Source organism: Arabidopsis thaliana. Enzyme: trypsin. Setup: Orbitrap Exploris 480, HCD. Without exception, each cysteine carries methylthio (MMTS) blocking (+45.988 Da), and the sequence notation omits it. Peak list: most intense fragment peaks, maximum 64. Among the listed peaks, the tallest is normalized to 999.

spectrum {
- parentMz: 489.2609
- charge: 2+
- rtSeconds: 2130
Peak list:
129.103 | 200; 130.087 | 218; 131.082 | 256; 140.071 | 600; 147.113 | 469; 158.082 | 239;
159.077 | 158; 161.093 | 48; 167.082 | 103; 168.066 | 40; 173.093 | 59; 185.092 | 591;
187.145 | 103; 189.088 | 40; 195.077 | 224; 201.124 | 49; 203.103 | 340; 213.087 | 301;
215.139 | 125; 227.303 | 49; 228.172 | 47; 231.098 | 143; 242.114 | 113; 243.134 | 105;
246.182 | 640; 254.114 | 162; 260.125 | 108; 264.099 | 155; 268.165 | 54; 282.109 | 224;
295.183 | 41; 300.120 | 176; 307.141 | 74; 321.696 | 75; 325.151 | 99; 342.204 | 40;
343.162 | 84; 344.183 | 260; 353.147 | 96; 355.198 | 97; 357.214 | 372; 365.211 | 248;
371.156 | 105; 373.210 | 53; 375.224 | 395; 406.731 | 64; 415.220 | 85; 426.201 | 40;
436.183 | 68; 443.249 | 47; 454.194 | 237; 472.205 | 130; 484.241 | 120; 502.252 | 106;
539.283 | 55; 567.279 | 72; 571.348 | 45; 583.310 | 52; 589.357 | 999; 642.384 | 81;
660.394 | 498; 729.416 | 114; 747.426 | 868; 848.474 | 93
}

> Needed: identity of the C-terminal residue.
K = lysine.

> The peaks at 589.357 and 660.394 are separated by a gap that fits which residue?
Spacing 71.037 -> alanine (A), residue mass 71.037.

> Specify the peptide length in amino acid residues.
Length: 9 residues.

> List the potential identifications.
- ETSATIEVK: 0.99

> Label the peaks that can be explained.
147.113 = y1 +K, 246.182 = y2 +V, 375.224 = y3 +E, 589.357 = y5 +TI, 295.183 = y5++, 660.394 = y6 +A, 747.426 = y7 +S, 848.474 = y8 +T, 231.098 = b2 +ET, 129.103 = y1-H2O, 130.087 = y1-NH3, 228.172 = y2-H2O, 357.214 = y3-H2O, 571.348 = y5-H2O, 642.384 = y6-H2O, 321.696 = y6-H2O++, 729.416 = y7-H2O, 365.211 = y7-H2O++, 213.087 = b2-H2O, 300.120 = b3-H2O, 371.156 = b4-H2O, 472.205 = b5-H2O, 203.103 = a2, 131.082 = int(SA-CO), 159.077 = int(SA), 161.093 = int(TS-CO), 173.093 = int(AT), 187.145 = int(TI-CO), 189.088 = int(TS), 215.139 = int(TI), 242.114 = int(TSA-H2O), 243.134 = int(IE), 260.125 = int(TSA), 342.204 = int(IEV), 344.183 = int(TIE), 373.210 = int(SATI), 415.220 = int(ATIE), 443.249 = int(TIEV)

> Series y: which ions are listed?
y1, y2, y3, y5, y6, y7 and y8.

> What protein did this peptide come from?
Lipoyl-binding domain-containing protein (Q9LW10), residues 65 to 73; the same sequence is also encoded elsewhere (other genes: 3).

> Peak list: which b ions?
b2.